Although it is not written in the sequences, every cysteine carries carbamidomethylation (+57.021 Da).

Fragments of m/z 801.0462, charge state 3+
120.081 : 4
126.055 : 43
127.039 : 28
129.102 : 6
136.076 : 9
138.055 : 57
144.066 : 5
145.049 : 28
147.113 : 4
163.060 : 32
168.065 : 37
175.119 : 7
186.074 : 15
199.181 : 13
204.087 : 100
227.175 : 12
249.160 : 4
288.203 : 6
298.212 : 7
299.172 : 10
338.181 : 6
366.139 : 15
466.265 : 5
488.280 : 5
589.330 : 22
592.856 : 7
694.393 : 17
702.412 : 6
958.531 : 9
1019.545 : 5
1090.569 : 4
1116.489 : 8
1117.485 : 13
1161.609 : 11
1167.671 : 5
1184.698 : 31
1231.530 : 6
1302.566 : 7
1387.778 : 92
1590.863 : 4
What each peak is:
- oxonium HexNAc fragment, 138.06
- oxonium HexNAc fragment, 144.07
- oxonium HexNAc-2H2O, 168.07
- y1, 175.12
- oxonium HexNAc-H2O, 186.07
- a2, 199.18
- oxonium HexNAc, 204.09
- b2, 227.18
- y2, 288.20
- b3, 298.21
- internal-ANI, 299.17
- oxonium HexHexNAc, 366.14
- b5-NH3, 466.27
- y4, 488.28
- y5, 589.33
- Y0(2+), 592.86
- Y1(2+), 694.39
- y6, 702.41
- y9, 958.53
- Y0, 1184.70
- Y1, 1387.78
- Y2, 1590.86
Proposed sequence: LLAAN[+1216.4229]ITAELR (confidence 90%)
Precursor error: +0.6 ppm
Matched intensity: 68%
Bonds covered: 7 of 10
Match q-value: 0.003
Taxon: Mus musculus
Measured neutral mass: 2400.117 Da
Order taken from the database: A4-N5, A8-E9

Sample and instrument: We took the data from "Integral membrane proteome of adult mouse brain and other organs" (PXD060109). Sample: Mus musculus. Recorded for this sample: genotype: wild type; material: intestine; extract: integral membrane fraction (carbonate-extracted); time: adult. Peptides were produced with trypsin as the protease.